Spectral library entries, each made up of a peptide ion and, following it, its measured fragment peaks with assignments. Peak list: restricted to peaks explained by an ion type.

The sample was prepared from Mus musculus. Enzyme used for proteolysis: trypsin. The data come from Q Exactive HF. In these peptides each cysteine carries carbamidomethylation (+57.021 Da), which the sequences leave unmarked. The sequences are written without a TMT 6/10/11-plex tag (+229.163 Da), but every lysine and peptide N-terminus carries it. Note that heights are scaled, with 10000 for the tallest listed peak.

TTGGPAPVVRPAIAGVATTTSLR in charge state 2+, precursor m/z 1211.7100
```
112.087[914] immonium R-NH3
158.093[1030] y1-NH3
175.119[7715] y1
197.129[679] PV internal
230.170[6279] whole tag
271.177[724] y2-NH3
288.204[1122] y2
303.223[1390] a1
331.218[2429] b1
358.208[616] y3-NH3
375.237[844] y3
404.272[633] a2
432.266[1821] b2
476.282[822] y4
489.288[2184] b3
518.314[881] a4
546.309[4167] b4
577.329[668] y5
643.362[834] b5
686.405[3713] a6
714.399[5522] b6
749.415[676] y7
837.502[932] b16 2+
873.016[912] b17 2+
882.526[1281] a8
905.506[835] y9
910.522[2434] b8
923.542[1035] b18 2+
939.054[652] y19 2+
974.065[787] b19 2+
976.543[1069] y10
1009.590[1541] b9
1024.588[938] b20 2+
1046.597[915] y22 2+
1059.103[718] b21-H2O 2+
1068.108[781] b21 2+
1124.644[879] b22 2+
1148.666[1764] b10-NH3
1165.692[948] b10
1202.699[2915] prec-H2O 2+
1203.194[10000] prec-NH3 2+
1257.718[4465] y13
1396.798[823] y14-NH3
1691.981[1650] y17-NH3
```
Assignment confidence: 99%